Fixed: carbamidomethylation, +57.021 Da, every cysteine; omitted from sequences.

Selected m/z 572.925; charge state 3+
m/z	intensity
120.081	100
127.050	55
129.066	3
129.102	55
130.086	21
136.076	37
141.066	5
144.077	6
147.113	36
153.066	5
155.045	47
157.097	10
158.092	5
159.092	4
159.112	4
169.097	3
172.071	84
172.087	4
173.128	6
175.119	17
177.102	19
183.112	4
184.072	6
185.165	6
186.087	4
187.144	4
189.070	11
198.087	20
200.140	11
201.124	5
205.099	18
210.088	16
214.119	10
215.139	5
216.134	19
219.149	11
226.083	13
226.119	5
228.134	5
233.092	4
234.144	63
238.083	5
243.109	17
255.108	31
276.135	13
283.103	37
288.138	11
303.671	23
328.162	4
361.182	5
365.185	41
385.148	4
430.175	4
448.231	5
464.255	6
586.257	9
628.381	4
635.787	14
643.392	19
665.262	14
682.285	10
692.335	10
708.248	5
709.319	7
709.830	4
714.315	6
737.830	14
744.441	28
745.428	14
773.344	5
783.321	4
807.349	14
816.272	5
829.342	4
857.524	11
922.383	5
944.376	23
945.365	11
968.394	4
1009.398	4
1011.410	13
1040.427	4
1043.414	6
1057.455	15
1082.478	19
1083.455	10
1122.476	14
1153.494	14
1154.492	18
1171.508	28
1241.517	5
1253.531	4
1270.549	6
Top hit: GNAGFVNLDDNNVMSK with a sodium ion in place of a proton (+21.982 Da) (unlocalised)
Est. probability: 90%
Lower-ranked matches: none found
Fragment annotation: 147.11 y(1), 234.14 y(2), 365.19 y(3), 464.26 y(4), 692.34 y(6), 829.34 y(7), 944.38 y(8), 1057.46 y(9), 1171.51 y(10), 586.26 y(10)++, 1270.55 y(11), 635.79 y(11)++, 709.32 y(12)++, 737.83 y(13)++, 773.34 y(14)++, 172.07 b(2), 243.11 b(3), 1253.53 b(12), 129.10 y(1)-H2O, 130.09 y(1)-NH3, 216.13 y(2)-H2O, 1040.43 y(9)-NH3, 1153.49 y(10)-H2O, 1154.49 y(10)-NH3, 155.05 b(2)-NH3, 226.08 b(3)-NH3, 283.10 b(4)-NH3, 430.18 b(5)-NH3, 144.08 a(2), 129.07 int(AG), 158.09 int(NA-CO), 177.10 int(GF-CO), 186.09 int(NA), 200.14 int(NL-CO), 205.10 int(GF), 214.12 int(VN), 228.13 int(NL), 276.14 int(AGF), 328.16 int(NNV), 120.08 immonium F

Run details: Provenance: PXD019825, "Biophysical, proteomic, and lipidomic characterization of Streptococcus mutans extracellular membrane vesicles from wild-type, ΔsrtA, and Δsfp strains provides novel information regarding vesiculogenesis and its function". Material from Streptococcus mutans serotype C was analysed. Recorded for this sample: material: cytoplasmic membrane; medium: Terleckyj defined medium; genotype: wild type. enzyme=trypsin. Note that the instrument was Q Exactive HF.